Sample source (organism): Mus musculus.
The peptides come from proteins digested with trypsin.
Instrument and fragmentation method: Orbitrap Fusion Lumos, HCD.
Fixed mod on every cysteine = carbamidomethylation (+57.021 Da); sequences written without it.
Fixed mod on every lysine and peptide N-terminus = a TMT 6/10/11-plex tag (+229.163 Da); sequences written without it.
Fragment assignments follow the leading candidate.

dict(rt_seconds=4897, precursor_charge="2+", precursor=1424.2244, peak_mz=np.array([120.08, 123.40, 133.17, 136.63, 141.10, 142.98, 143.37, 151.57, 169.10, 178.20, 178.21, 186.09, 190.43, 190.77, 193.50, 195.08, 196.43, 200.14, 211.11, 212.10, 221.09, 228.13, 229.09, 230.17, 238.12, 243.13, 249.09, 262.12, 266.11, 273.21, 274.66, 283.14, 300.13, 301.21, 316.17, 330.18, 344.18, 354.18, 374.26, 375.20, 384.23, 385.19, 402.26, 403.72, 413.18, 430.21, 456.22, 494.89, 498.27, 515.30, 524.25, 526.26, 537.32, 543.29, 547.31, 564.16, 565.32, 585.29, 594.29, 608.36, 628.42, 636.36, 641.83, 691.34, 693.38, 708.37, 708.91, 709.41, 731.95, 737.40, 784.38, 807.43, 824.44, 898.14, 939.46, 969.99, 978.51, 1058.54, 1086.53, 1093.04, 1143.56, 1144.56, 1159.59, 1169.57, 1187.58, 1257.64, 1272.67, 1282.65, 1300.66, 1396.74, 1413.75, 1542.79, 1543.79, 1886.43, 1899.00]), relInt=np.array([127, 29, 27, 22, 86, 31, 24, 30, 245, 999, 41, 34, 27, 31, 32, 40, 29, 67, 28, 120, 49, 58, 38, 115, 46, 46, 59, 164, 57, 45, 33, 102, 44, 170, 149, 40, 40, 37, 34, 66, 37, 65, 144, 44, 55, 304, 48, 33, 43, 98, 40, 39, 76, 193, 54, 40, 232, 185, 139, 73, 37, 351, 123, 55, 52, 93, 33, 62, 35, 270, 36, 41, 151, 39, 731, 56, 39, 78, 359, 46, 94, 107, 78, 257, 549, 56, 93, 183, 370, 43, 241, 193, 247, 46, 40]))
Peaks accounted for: immonium F = 120.08 | int. PA-CO = 141.10 | int. PA = 169.10 | int. NA = 186.09 | int. LN-CO = 200.14 | int. NP = 212.10 | int. LN = 228.13 | int. NN = 229.09 | whole tag = 230.17 | int. LE = 243.13 | int. FN = 262.12 | a_1 = 273.21 | int. ANP = 283.14 | int. NNA = 300.13 | b_1 = 301.21 | int. PAF = 316.17 | int. AANP = 354.18 | a_2 = 374.26 | y_3-H2O = 375.20 | b_2 = 402.26 | int. NPAF = 430.21 | a_3 = 537.32 | int. PAFNL = 543.29 | b_3-H2O = 547.31 | b_3 = 565.32 | y_5-NH3 = 594.29 | a_4 = 608.36 | b_4 = 636.36 | y_6-NH3 = 691.34 | y_6 = 708.37 | a_5 = 709.41 | b_5 = 737.40 | b_6 = 824.44 | b_7 = 939.46 | a_8 = 1058.54 | b_8 = 1086.53 | a_9 = 1159.59 | b_9-H2O = 1169.57 | b_9 = 1187.58 | a_10 = 1272.67 | b_10-H2O = 1282.65 | b_10 = 1300.66 | b_11 = 1413.75 | b_12 = 1542.79 | b_12 M+1 = 1543.79
Top candidate: ATYATSDFTLLELNNAANPAFNLF - 99%
Mods: only the fixed ones; Share of listed intensity explained: 69%; Protein: Protease 1 (P15636); Position in protein: 312-335; Taxon: Achromobacter lyticus; Peptide ends: one end was not made by the enzyme